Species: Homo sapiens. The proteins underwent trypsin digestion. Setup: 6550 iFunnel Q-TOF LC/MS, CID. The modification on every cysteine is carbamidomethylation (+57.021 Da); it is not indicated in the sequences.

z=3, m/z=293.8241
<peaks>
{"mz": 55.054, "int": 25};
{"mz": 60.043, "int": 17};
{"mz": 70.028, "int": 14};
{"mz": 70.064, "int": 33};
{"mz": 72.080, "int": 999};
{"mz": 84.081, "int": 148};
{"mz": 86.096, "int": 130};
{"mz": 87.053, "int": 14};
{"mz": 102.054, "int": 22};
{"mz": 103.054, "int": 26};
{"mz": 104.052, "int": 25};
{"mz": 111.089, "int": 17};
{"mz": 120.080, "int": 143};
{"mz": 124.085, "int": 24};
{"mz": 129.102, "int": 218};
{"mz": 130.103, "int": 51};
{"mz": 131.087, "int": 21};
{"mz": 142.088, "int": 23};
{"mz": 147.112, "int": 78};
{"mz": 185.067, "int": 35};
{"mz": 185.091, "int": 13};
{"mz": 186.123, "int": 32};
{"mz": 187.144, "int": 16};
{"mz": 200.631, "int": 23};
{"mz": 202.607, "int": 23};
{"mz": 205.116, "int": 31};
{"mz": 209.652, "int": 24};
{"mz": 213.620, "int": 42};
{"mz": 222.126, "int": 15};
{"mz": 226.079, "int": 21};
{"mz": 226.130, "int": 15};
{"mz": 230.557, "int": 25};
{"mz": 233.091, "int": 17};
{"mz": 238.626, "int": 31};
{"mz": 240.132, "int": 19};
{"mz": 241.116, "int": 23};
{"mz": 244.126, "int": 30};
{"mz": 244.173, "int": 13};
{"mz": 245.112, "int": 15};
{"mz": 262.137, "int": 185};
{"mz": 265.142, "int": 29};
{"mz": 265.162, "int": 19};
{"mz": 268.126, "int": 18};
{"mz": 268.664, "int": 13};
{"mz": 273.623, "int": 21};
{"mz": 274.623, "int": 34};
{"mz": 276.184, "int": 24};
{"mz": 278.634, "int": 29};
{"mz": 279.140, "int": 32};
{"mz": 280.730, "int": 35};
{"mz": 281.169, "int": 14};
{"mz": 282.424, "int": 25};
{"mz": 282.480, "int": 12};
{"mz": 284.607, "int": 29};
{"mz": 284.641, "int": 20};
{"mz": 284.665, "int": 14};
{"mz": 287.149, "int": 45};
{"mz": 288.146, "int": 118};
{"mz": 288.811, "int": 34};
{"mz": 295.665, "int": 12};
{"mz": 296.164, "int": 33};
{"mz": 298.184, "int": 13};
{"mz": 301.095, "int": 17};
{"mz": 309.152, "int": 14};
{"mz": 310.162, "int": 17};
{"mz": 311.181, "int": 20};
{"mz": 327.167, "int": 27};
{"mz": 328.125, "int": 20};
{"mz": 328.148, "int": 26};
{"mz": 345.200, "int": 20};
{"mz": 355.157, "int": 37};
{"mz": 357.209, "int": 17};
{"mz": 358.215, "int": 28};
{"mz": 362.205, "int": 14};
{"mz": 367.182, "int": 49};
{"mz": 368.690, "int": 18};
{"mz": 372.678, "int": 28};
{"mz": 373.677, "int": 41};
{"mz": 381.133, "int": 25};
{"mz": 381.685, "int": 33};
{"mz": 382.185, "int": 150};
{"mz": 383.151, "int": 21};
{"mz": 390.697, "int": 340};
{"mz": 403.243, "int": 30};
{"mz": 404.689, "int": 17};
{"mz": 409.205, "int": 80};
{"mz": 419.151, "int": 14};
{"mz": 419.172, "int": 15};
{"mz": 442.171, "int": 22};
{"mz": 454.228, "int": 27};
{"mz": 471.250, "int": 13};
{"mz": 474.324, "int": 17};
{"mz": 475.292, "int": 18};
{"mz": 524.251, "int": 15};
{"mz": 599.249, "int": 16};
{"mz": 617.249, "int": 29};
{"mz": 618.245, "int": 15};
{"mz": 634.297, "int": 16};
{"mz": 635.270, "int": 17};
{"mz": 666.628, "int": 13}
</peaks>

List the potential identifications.
VKENFDK (confidence 90%)

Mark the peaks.
immonium V: 72.080
y6^2+: 390.697
y1-H2O: 129.102
y2: 262.137
y6-NH3^2+: 382.185
immonium K-NH3: 84.081
immonium F: 120.080
parent-NH3^3+: 288.146
y3: 409.205
y1: 147.112
b6^2+: 367.182
y6-H2O^2+: 381.685
y2-H2O: 244.126
b4-NH3: 454.228
immonium E: 102.054
y5-NH3: 635.270
b3: 357.209
y2-NH3: 245.112
immonium N: 87.053
b4: 471.250

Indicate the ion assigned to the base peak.
m/z 72.080 is due to immonium V, that is, the immonium ion of valine.

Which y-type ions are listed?
y1, y2, y3 and y6.